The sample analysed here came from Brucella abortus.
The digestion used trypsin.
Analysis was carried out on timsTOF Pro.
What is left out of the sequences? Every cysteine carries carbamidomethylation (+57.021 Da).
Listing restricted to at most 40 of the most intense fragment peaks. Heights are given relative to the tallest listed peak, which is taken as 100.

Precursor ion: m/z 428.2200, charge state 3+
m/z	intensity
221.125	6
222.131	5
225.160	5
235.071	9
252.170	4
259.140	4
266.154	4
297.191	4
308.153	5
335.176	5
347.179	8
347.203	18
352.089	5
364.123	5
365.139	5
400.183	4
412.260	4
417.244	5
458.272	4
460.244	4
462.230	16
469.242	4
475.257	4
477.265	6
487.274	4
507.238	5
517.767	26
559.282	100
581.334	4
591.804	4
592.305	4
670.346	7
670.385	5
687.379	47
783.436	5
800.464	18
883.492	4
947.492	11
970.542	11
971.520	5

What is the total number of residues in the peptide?
Number of residues: 11.

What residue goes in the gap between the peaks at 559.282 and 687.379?
The residue mass of lysine (K) is 128.095, which matches the gap of 128.097.

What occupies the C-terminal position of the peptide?
Arginine, R.

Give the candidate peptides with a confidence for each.
1. TFSM[Oxidation]IKPDATR: 99%

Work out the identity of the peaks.
347.203: y3
462.230: y4
559.282: y5
687.379: y6
800.464: y7
947.492: y8
517.767: y9^2
259.140: y2-NH3
670.346: y6-NH3
783.436: y7-NH3
883.492: y8-CH4SO
221.125: a2

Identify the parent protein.
Nucleoside diphosphate kinase (ndk, Q57E46), residues 6 to 16.

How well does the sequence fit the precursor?
Error in ppm: -0.4 (calculated m/z 428.2202).